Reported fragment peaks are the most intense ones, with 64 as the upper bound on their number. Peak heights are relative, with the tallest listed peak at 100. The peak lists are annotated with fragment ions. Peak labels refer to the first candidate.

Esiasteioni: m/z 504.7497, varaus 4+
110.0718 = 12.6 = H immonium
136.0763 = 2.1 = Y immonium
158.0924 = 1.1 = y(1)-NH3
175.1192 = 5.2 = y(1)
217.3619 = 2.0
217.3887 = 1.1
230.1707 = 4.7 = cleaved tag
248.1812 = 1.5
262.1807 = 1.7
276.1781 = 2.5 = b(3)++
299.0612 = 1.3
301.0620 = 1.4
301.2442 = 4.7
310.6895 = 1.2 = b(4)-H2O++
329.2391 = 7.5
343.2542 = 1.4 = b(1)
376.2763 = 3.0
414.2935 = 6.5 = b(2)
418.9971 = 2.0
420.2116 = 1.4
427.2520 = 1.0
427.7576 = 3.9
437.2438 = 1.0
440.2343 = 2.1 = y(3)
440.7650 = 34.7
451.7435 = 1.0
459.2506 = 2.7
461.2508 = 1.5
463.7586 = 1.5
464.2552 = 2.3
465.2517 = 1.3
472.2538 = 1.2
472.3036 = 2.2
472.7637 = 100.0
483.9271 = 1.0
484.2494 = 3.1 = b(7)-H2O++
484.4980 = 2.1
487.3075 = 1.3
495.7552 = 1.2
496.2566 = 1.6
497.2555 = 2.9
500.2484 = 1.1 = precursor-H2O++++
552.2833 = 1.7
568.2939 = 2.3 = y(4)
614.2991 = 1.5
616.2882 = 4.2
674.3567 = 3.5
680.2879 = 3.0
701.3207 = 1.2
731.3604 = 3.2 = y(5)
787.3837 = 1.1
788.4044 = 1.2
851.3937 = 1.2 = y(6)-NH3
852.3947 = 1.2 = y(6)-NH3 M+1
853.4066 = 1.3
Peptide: [TMT6plex]-LAHSAEM[Oxidation]YHYQHQR (prob. 99%)
Modified residues: a TMT 6/10/11-plex tag on the N-terminus and oxidation on M7
Elemental formula: C85[13C]4H131N26[15N]O25S
Calculated mass: 2014.9635 Da
Matched intensity: 20%
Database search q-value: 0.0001
Source protein: Neural proliferation differentiation and control protein 1 (Npdc1, F7EWX9)
Precursor neutral mass: 2014.970 Da
Stretches of unproven order: S4-H9, H12-Q13

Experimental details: This one is from Rattus norvegicus. Experimental condition: material: adenohypophysis; multiplexed conditions: negative control and GnRH (gonadorelin) treated. Digestion of the proteins employed trypsin. Fragmentation was carried out by HCD, with Q Exactive HF as the instrument.